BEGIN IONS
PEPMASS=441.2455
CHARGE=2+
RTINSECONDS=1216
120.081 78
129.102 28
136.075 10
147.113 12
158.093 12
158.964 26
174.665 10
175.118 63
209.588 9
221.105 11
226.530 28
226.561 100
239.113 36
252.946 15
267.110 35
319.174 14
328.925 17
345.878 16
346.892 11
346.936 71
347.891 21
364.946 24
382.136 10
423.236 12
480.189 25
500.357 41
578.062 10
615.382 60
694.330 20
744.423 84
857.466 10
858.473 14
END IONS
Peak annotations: 175.118 (y(1)), 500.357 (y(4)), 615.382 (y(5)), 744.423 (y(6)), 267.110 (b(2)), 382.136 (b(3)), 158.093 (y(1)-NH3), 239.113 (a(2))
Matches:
  HEDVLLR [secure]
Modified residues: none; Calculated mass: 880.4767 Da; Share of listed intensity explained: 37%; Cleavages seen: 4 of 6; Observed mass: 880.476 Da; Order taken from the database: V4-L6

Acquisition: Source species: Fomitopsis pinicola. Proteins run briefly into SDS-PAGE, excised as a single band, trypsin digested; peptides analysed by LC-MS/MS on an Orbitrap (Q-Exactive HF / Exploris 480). The proteins were cleaved with trypsin. The experiment used Orbitrap Exploris 480 as its mass spectrometer.